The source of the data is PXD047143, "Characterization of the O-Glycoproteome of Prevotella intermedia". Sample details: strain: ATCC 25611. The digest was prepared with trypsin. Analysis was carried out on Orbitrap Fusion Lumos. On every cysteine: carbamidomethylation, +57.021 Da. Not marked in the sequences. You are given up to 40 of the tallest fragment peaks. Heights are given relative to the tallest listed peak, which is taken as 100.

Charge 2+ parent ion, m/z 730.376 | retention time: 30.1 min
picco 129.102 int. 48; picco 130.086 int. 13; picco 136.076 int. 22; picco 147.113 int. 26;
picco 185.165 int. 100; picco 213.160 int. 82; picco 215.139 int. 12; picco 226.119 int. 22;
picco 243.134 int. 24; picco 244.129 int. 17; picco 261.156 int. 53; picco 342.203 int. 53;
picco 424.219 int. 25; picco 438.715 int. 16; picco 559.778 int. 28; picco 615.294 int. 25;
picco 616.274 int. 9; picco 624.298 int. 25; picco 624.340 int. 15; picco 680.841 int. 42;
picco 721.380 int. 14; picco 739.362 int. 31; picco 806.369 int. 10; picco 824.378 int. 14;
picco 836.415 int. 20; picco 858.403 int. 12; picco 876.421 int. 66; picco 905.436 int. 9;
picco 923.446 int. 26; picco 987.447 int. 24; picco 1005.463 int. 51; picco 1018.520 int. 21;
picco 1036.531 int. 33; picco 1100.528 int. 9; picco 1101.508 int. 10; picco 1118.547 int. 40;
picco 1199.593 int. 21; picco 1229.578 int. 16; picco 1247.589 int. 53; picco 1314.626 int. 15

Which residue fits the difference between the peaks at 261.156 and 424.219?
The spacing comes out at 163.063. That corresponds to tyrosine (Y), residue mass 163.063.

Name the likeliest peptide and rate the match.
VLELEHDSLYNK, 99%

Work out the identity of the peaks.
129.102 y1-H2O
130.086 y1-NH3
136.076 imm. Y
147.113 y1
185.165 a2
213.160 b2
215.139 internal LE-CO
243.134 internal LE
244.129 y2-NH3
261.156 y2
342.203 b3
424.219 y3
438.715 y7(2+)
559.778 y9(2+)
615.294 y10-H2O(2+)
624.298 y10(2+)
624.340 y5
680.841 y11(2+)
721.380 b6
739.362 y6
836.415 b7
858.403 y7-H2O
876.421 y7
905.436 b8-H2O
923.446 b8
987.447 y8-H2O
1005.463 y8
1018.520 b9-H2O
1036.531 b9
1100.528 y9-H2O
1118.547 y9
1199.593 b10
1229.578 y10-H2O
1247.589 y10

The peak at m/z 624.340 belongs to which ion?
m/z 624.340 = y5; the last 5 residues (SLYNK), charge 1+.

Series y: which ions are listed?
y1, y2, y3, y5, y6, y7, y8, y9, y10 and y11.

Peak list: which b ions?
b2, b3, b6, b7, b8, b9 and b10.